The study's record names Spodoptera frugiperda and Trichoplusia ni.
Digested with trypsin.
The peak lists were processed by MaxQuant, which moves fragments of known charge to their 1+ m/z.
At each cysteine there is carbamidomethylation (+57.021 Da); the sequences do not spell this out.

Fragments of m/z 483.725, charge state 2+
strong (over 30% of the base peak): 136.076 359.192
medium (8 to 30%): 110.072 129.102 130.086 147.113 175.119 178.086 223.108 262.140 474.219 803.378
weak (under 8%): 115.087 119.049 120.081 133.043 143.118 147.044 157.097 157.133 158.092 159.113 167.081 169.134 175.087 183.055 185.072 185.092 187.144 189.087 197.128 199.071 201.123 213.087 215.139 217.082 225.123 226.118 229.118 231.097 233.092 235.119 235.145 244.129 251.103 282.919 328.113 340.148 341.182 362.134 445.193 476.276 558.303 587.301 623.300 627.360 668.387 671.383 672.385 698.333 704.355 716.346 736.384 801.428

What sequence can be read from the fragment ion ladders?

The precursor's neutral mass is 965.435 Da, given m/z 483.725 and charge 2+.

Take water plus a proton (19.018) as the start and read the y series from the C-terminus:
y1 147.113: +128.095 = K
y2 262.140: +115.027 = D
y3 359.192: +97.052 = P
y4 474.219: +115.027 = D
y5 587.301: +113.082 = L/I
y6 716.346: +129.045 = E
y7 803.378: +87.032 = S
Difference between MH+ and the last y ion: 163.06 = Y

So the match is YSEIDPDK, and its mass works out to 965.434 Da. These steps cannot tell L from I.

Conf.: near certain, 99%
Peaks accounted for: 136.076: imm Y, 359.192: y3, 223.108: a2, 147.113: y1, 803.378: y7, 129.102: y1-H2O, 262.140: y2, 130.086: y1-NH3, 474.219: y4, 213.087: internal DP, 716.346: y6, 217.082: internal SE, 251.103: b2, 233.092: b2-H2O, 587.301: y5, 201.123: internal ID-CO, 341.182: y3-H2O, 185.092: internal DP-CO, 229.118: internal ID, 362.134: b3-H2O, 189.087: internal SE-CO, 244.129: y2-H2O, 199.071: internal SE-H2O, 698.333: y6-H2O, 328.113: internal DPD, 445.193: internal SEID